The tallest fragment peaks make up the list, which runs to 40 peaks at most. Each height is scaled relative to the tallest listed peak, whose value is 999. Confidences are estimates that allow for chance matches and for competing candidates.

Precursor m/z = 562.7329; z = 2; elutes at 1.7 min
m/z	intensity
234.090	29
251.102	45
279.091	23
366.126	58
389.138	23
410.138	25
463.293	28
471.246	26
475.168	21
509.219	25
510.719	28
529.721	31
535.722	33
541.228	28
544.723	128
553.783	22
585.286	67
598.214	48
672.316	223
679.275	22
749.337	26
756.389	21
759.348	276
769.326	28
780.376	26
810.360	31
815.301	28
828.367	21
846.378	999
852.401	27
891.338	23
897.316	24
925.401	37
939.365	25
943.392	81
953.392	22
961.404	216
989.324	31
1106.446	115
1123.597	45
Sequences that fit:
1) YDSSSSSTYK | secure, 99%
Modifications: none
Monoisotopic mass: 1123.4669 Da
Precursor error: -14.0 ppm
Backbone bonds with an ion: 6 of 9
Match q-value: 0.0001
Protein: Peptidase A1 domain-containing protein (PDIGIT_LOCUS8039, A0A9W4UGL7)
Position in protein: 77-86
Neutral mass: 1123.451 Da
Order taken from the database: S6-T8, Y9-K10
Identified fragments: 585.286 [y5] | 672.316 [y6] | 759.348 [y7] | 846.378 [y8] | 961.404 [y9] | 366.126 [b3] | 815.301 [b8] | 828.367 [y8-H2O] | 943.392 [y9-H2O] | 251.102 [a2]

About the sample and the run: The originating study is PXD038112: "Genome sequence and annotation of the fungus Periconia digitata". Taxon: Periconia digitata. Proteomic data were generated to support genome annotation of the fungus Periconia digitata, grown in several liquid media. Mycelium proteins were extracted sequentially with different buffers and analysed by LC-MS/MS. Conditions of this sample: strain: Y3 (CNCM I-4278); material: mycelium. The digestion used trypsin. Data were collected on timsTOF Pro.